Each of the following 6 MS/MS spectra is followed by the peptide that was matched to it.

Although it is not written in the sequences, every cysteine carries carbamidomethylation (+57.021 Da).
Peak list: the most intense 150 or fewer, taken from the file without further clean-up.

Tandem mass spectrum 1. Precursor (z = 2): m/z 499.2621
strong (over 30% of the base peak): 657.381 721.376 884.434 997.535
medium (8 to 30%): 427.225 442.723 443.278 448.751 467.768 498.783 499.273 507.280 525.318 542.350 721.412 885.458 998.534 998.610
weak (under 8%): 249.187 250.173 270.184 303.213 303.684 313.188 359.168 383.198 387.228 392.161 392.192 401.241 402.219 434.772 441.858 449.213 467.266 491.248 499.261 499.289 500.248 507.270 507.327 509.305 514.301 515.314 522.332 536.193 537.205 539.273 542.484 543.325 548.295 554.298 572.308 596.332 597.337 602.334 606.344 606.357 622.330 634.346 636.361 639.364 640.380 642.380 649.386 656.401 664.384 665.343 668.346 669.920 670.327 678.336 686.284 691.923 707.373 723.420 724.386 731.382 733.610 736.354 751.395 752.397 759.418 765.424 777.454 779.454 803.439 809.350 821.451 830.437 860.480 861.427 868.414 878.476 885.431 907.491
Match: IYDVGM[+15.9949]KR
Conf.: 98%
Lower-ranked matches: n/a
Monoisotopic mass: 996.5063 Da
Ions assigned: 303.21 -> y2 | 442.72 -> y7(2+) | 443.28 -> y4-CH4SO | 467.27 -> parent-CH4SO(2+) | 491.25 -> b4 | 499.26 -> parent(2+) | 507.27 -> y4 | 606.34 -> y5 | 721.38 -> y6 | 884.43 -> y7 | 885.43 -> y7 13C

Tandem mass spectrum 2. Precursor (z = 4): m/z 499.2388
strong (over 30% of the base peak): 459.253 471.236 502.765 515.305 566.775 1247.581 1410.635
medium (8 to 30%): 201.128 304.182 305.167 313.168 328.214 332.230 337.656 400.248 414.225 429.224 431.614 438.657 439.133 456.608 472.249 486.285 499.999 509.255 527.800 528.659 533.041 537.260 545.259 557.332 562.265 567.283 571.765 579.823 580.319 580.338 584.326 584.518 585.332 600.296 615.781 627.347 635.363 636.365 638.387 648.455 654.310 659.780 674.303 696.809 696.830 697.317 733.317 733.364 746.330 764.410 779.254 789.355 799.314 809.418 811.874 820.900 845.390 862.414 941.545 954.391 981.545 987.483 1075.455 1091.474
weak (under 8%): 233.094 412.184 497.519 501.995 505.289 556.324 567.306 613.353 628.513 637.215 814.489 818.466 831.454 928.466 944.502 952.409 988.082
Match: RAQDLYDECRIDHFR
Conf.: 90%
Lower-ranked matches: n/a
Monoisotopic mass: 1992.9224 Da
Ions assigned: 304.18 -> y2-H2O | 305.17 -> y2-NH3 | 328.21 -> a3 | 459.25 -> y3 | 471.24 -> b4 | 545.26 -> internal CRID | 556.32 -> a5 | 566.78 -> y8(2+) | 584.33 -> b5 | 585.33 -> b5 13C | 615.78 -> y9-NH3(2+) | 654.31 -> b10(2+) | 696.81 -> y10-H2O(2+) | 697.32 -> y10-H2O(2+) 13C | 845.39 -> b7-NH3 | 862.41 -> b7 | 1247.58 -> y9 | 1410.64 -> y10

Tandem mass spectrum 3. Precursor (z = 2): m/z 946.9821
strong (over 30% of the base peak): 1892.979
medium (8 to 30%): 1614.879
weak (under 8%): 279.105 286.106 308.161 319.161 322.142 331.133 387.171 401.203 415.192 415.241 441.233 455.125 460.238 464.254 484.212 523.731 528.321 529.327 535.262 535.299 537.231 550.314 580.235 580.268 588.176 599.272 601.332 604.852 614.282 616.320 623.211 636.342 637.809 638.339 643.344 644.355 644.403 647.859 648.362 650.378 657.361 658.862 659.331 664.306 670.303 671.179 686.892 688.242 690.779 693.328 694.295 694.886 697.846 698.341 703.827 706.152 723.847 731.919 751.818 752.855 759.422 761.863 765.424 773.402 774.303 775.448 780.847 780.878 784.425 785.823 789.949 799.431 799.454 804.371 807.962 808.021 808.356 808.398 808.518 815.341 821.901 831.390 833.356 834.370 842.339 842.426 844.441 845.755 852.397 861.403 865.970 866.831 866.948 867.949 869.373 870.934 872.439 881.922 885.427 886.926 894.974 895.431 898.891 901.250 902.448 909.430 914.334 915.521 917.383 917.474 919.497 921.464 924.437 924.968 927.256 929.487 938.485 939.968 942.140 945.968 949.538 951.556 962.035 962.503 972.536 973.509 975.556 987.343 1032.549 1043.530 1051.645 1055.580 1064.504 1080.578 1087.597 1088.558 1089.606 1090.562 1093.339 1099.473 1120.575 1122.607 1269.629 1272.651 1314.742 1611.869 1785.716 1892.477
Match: YDPGFLIDKAHTATTSR
Conf.: 90%
Lower-ranked matches: n/a
Monoisotopic mass: 1891.9428 Da
Ions assigned: 279.11 -> b2 | 415.24 -> internal PGFL | 464.25 -> y4 | 535.30 -> y5 | 636.34 -> y6 | 657.36 -> y12(2+) | 693.33 -> b6 | 759.42 -> y14(2+) | 773.40 -> y7 | 799.43 -> y15-NH3(2+) | 844.44 -> y8 | 921.46 -> b8 | 938.49 -> parent-NH3(2+) | 972.54 -> y9 | 1120.58 -> b10 | 1614.88 -> y15 | 1892.98 -> parent

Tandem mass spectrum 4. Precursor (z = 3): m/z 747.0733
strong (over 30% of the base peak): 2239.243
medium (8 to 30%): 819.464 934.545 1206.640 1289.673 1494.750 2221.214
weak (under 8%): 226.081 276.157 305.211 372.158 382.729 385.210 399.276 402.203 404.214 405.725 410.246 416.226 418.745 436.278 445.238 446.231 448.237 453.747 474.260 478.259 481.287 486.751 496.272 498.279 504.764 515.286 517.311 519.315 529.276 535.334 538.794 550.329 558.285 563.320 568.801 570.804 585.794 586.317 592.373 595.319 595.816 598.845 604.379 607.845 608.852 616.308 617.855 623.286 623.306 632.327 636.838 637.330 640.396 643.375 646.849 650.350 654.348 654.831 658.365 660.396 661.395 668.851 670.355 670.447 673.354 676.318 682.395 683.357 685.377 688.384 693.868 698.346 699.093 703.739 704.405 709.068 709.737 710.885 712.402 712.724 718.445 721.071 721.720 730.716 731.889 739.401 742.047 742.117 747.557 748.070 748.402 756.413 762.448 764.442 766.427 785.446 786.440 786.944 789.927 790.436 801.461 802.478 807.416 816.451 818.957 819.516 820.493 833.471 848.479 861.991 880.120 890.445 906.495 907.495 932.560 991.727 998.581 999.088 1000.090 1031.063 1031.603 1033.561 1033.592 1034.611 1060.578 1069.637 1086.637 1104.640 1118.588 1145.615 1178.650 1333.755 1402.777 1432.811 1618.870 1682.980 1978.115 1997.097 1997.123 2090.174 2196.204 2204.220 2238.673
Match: NEQGKIHVTQATLGTGLSKEK
Conf.: 99%
Lower-ranked matches: n/a
Monoisotopic mass: 2238.1968 Da
Ions assigned: 226.08 -> b2-H2O | 276.16 -> y2 | 372.16 -> b3 | 402.20 -> internal TQAT | 404.21 -> b7(2+) | 410.25 -> y8(2+) | 445.24 -> b8-NH3(2+) | 453.75 -> b8(2+) | 474.26 -> y4-NH3 | 517.31 -> y10(2+) | 595.32 -> b11-NH3(2+) | 604.38 -> y5 | 607.85 -> y12-H2O(2+) | 643.38 -> y6-H2O | 654.35 -> b12(2+) | 658.37 -> y13-H2O(2+) | 661.40 -> y6 | 670.36 -> b6 | 709.07 -> y20(3+) | 710.89 -> b13(2+) | 739.40 -> b14(2+) | 762.45 -> y7 | 785.45 -> y15(2+) | 789.93 -> b15(2+) | 801.46 -> y8-H2O | 807.42 -> b7 | 819.46 -> y8 | 833.47 -> y16-NH3(2+) | 906.50 -> b8 | 907.50 -> b8 13C | 932.56 -> y9 | 934.55 -> y18(2+) | 998.58 -> y19(2+) | 999.09 -> y19(2+) 13C | 1033.59 -> y10 | 1086.64 -> y11-H2O | 1104.64 -> y11 | 1118.59 -> b10-NH3 | 1178.65 -> a11 | 1206.64 -> b11 | 1289.67 -> b12-H2O | 1333.76 -> y13 | 1402.78 -> b13-H2O | 1432.81 -> y14 | 1618.87 -> b16-NH3 | 1682.98 -> y16 | 1978.12 -> y19-H2O | 2239.24 -> parent

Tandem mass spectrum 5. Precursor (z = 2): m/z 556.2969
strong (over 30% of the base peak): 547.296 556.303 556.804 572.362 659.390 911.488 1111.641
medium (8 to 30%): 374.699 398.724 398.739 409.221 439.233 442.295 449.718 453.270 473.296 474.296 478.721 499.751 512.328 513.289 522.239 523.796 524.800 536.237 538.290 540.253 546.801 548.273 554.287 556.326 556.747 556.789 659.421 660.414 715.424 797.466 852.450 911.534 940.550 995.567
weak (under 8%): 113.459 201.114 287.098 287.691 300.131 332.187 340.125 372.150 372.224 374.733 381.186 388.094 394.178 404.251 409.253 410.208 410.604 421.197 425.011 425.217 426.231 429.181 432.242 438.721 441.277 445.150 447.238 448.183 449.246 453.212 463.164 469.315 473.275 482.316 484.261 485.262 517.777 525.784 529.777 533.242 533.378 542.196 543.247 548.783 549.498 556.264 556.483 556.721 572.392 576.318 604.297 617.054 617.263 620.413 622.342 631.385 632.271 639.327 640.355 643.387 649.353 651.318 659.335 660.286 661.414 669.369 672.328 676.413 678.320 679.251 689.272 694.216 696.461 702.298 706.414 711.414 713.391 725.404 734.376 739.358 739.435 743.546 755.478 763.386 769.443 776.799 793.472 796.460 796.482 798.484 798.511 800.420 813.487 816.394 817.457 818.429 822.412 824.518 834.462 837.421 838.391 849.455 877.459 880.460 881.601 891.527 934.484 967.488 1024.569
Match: SLDHSVLQGR
Conf.: 90%
Lower-ranked matches: n/a
Monoisotopic mass: 1110.5782 Da
Ions assigned: 340.13 -> internal DHS | 398.72 -> y7(2+) | 425.22 -> a4 | 447.24 -> y8-H2O(2+) | 453.21 -> b4 | 473.28 -> y4 | 522.24 -> b5-H2O | 547.30 -> parent-H2O(2+) | 572.36 -> y5 | 659.39 -> y6 | 734.38 -> b7-H2O | 880.46 -> b8 | 1024.57 -> y9

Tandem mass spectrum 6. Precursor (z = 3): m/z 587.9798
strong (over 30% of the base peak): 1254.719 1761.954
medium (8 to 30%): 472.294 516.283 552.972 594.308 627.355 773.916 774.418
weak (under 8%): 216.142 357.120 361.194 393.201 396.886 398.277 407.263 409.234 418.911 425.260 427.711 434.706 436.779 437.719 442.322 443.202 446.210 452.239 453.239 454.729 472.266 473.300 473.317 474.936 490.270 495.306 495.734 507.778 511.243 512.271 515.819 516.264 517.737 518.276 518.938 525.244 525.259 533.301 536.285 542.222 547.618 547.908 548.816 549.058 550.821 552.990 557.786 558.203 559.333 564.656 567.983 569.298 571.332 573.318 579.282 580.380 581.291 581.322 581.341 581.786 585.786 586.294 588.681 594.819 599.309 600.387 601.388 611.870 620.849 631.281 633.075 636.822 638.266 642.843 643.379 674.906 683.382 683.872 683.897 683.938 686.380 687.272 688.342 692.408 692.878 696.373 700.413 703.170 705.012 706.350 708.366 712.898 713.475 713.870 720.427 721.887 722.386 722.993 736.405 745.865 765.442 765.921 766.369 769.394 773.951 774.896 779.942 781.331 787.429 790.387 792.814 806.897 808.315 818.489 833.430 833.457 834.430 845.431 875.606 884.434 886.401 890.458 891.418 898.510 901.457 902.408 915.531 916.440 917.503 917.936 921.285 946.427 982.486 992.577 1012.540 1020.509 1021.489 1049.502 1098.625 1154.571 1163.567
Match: SKYEHQEFLKPSLR
Conf.: 90%
Lower-ranked matches: n/a
Monoisotopic mass: 1760.9210 Da
Ions assigned: 361.19 -> b3-H2O | 443.20 -> b7-NH3(2+) | 472.29 -> y4 | 473.30 -> y4 13C | 525.24 -> b8(2+) | 550.82 -> y9-NH3(2+) | 559.33 -> y9(2+) | 581.79 -> b9(2+) | 600.39 -> y5 | 636.82 -> b10-H2O(2+) | 683.38 -> y11-H2O(2+) | 683.87 -> y11-NH3(2+) | 713.48 -> y6 | 773.92 -> y12(2+) | 774.42 -> y12(2+) 13C | 902.41 -> b7 | 1254.72 -> y10 | 1761.95 -> parent

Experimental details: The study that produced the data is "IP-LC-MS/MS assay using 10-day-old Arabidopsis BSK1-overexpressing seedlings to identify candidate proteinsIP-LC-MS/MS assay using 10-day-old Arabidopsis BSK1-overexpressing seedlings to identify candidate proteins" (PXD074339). The sample under study is from Arabidopsis thaliana. The sample: material: seedlings; time: 10 days; extract: anti-GFP immunoprecipitation. Proteins were proteolysed with trypsin. MS instrument: timsTOF Pro | fragmentation: CID.